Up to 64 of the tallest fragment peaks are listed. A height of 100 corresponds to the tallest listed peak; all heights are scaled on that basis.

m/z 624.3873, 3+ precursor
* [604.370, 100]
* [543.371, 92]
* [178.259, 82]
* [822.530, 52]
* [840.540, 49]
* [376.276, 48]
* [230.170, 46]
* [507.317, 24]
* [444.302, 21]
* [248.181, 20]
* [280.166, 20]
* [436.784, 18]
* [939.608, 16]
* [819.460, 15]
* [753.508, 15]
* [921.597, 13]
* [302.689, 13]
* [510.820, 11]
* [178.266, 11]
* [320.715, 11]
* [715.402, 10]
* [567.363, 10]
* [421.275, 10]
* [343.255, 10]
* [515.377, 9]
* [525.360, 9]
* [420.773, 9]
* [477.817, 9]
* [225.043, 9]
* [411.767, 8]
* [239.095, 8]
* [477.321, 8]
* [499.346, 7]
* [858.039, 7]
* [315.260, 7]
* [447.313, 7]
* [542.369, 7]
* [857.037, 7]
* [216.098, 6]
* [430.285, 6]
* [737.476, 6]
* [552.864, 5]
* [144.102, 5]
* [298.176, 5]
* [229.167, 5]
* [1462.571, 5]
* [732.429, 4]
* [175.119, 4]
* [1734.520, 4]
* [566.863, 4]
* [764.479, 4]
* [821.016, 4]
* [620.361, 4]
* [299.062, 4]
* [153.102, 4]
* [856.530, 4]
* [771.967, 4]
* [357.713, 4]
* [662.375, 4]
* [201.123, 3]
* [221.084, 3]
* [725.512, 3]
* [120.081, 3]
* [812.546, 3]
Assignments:
- 376.276: y1 +K[TMT6plex]
- 507.317: y2 +M
- 604.370: y3 +P
- 302.689: y3++
- 732.429: y4 +Q
- 819.460: y5 +S
- 343.255: b1 +[TMT6plex]-I
- 444.302: b2 +T
- 543.371: b3 +V
- 753.508: b5 +PL
- 840.540: b6 +S
- 939.608: b7 +V
- 715.402: y4-NH3
- 525.360: b3-H2O
- 822.530: b6-H2O
- 921.597: b7-H2O
- 315.260: a1
- 515.377: a3
- 725.512: a5
- 812.546: a6
- 201.123: TV internal
- 216.098: SQ internal
- 280.166: TVP-H2O internal
- 298.176: TVP internal
- 230.170: tag ion
Candidate sequences:
1. [TMT6plex]-ITVPLSVISQPMK[TMT6plex]	99%
Modifications: a TMT 6/10/11-plex tag on the N-terminus and a TMT 6/10/11-plex tag on K13
Theoretical neutral mass: 1870.1367 Da
Bond coverage: 11 of 12
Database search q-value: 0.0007
Precursor neutral mass: 1870.140 Da

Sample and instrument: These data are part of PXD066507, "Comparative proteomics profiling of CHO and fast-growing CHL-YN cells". This one is from Cricetulus griseus. Conditions of this sample: tmt channels: CHO-K1-IgG cells, CHL-YN-IgG cells, lung tissue (triplicates); fraction: 23. Digestion of the proteins employed trypsin. The spectra come from Orbitrap Fusion Lumos, and fragmentation was by HCD.